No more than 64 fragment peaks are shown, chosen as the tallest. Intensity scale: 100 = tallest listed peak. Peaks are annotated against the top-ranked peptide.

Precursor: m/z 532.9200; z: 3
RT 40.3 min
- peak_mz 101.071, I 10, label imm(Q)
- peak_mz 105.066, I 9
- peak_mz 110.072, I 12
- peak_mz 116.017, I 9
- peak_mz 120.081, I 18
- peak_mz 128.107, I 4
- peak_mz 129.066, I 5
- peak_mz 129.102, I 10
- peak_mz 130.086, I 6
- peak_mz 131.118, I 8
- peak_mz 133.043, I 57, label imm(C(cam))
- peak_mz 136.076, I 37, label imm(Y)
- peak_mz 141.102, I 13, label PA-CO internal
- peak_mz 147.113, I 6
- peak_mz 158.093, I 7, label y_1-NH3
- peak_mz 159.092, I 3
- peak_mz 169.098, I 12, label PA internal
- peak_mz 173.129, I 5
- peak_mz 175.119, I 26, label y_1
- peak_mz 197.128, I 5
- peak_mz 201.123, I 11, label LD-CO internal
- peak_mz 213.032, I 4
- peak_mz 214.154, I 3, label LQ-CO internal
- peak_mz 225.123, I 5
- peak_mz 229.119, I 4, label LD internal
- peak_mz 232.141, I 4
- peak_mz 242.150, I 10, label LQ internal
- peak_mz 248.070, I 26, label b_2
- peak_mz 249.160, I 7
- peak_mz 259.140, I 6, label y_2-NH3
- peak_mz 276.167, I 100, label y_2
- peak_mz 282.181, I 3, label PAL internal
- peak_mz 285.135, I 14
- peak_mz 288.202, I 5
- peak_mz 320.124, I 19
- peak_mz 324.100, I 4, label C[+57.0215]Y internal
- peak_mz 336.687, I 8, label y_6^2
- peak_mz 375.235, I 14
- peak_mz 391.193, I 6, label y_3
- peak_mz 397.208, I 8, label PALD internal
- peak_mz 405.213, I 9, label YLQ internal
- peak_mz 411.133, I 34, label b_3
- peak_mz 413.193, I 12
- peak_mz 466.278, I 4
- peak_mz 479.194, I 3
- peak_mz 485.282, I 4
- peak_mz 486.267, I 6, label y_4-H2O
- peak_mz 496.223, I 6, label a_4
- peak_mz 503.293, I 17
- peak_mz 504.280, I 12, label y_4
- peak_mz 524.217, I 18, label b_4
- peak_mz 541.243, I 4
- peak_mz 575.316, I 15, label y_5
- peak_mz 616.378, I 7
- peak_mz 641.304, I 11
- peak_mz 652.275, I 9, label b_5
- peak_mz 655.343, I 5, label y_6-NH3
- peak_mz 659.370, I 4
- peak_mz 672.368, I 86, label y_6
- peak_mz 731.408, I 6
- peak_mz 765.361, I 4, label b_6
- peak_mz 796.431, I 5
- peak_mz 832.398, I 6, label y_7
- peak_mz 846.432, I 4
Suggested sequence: SC[+57.0215]YLQLC[+57.0215]PALDTR (prob. 99%)
PTMs: carbamidomethylation on C2 and carbamidomethylation on C7; Elemental formula: C67H109N19O22S2; Protein match: Golgi-associated RAB2 interactor protein 4 (GARIN4, Q8IYT1); Position in protein: 148-160; Taxon: Homo sapiens; Measured neutral mass: 1595.738 Da

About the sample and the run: Taxonomy: Homo sapiens. Sample conditions: material: ejaculated spermatozoa. The digest was prepared with trypsin. The technique used to fragment the peptides was HCD.